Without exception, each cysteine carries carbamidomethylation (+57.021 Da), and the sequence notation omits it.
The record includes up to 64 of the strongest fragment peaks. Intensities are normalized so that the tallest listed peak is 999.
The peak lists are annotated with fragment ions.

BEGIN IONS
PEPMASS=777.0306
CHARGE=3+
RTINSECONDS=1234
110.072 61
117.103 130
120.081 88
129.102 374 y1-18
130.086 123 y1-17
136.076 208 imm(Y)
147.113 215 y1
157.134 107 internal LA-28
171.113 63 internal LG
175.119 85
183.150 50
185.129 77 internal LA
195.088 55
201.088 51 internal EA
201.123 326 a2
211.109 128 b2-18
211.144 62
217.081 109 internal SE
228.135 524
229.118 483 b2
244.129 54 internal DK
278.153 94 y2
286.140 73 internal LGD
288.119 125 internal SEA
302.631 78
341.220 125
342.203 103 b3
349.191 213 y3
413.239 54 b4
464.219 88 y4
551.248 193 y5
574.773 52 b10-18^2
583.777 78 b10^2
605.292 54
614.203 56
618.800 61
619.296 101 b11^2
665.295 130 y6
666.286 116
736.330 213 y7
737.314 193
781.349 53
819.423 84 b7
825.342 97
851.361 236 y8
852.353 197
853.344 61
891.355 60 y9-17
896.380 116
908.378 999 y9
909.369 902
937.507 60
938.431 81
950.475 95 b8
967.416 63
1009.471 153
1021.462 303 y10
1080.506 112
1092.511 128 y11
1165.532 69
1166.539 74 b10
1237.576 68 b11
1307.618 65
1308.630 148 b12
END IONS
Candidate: VQ(+0.98)LADKYMSEAALGDANSDAMK [tentative, 55%]
Observed mass: 2328.070 Da

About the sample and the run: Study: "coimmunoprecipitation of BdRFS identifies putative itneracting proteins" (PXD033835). The biological source of the sample is Brachypodium distachyon. Recorded for this sample: material: leaf; health: healthy; extract: co-immunoprecipitation eluate, in-gel trypsin digest. Digestion protease: trypsin. Instrument used: Q Exactive HF. Fragmentation used: HCD.